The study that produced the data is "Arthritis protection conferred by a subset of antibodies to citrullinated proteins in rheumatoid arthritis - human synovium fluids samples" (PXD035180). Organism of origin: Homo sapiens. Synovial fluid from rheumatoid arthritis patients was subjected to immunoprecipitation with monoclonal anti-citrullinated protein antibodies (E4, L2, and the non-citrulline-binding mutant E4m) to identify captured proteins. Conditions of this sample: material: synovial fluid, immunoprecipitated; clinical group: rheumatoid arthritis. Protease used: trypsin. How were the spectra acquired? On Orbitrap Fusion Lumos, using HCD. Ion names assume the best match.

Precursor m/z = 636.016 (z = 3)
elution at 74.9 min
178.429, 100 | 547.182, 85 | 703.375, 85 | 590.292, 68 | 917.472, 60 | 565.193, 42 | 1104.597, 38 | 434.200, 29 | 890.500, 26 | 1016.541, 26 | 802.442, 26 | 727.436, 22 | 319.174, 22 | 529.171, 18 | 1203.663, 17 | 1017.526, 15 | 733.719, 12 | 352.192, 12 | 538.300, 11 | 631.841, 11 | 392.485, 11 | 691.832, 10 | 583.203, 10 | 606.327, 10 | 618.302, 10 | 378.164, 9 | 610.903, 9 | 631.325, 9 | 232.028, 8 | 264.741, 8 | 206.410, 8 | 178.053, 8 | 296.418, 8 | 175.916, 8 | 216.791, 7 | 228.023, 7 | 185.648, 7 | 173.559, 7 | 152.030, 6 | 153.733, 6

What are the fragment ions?
319.174	y3 +SGR
434.200	y4 +D
590.292	y5 +K[Formyl]
703.375	y6 +L
352.192	y6++
802.442	y7 +V
917.472	y8 +D
1016.541	y9 +V
727.436	b7
890.500	b8 +Y
1104.597	b10 +VD
1203.663	b11 +V
631.325	y11-NH3++
378.164	internal-YVD

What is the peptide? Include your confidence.
VKDLATVYVDVLK[Formyl]DSGR
Conf.: 0.90